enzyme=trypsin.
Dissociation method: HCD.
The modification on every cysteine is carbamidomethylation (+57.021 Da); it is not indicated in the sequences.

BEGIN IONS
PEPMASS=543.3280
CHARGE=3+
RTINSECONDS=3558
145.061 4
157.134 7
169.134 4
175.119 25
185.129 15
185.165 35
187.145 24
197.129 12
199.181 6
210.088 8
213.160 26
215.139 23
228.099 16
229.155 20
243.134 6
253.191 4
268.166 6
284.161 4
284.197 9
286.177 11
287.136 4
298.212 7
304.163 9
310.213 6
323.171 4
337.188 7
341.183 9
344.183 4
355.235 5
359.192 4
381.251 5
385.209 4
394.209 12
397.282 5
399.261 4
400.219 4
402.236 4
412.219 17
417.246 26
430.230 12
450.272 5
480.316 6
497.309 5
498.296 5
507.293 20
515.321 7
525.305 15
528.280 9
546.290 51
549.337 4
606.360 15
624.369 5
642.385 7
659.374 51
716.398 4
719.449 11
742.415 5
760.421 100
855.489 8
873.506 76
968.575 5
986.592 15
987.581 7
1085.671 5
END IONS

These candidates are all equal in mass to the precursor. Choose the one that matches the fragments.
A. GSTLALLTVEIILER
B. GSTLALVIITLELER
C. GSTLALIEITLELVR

Chosen: B (GSTLALVIITLELER).

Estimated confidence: secure, 99%
Fragment annotation:
* 145.061 = b2
* 157.134 = internal LA-CO
* 175.119 = y1
* 185.129 = internal LA
* 185.165 = internal LV-CO
* 187.145 = internal TL-CO
* 197.129 = internal TL-H2O
* 213.160 = internal LV
* 215.139 = internal TL
* 228.099 = b3-H2O
* 243.134 = internal LE
* 268.166 = internal TLA-H2O
* 284.197 = internal ALV
* 286.177 = internal TLA
* 287.136 = y2-NH3
* 298.212 = internal LAL
* 304.163 = y2
* 341.183 = b4-H2O
* 344.183 = internal TLE
* 359.192 = b4
* 397.282 = internal LALV
* 399.261 = internal TLAL
* 400.219 = y3-NH3
* 402.236 = a5
* 412.219 = b5-H2O
* 417.246 = y3
* 430.230 = b5
* 525.305 = b6-H2O
* 528.280 = y4-H2O
* 546.290 = y4
* 624.369 = b7-H2O
* 642.385 = b7
* 659.374 = y5
* 742.415 = y6-H2O
* 760.421 = y6
* 855.489 = y7-H2O
* 873.506 = y7
* 968.575 = y8-H2O
* 986.592 = y8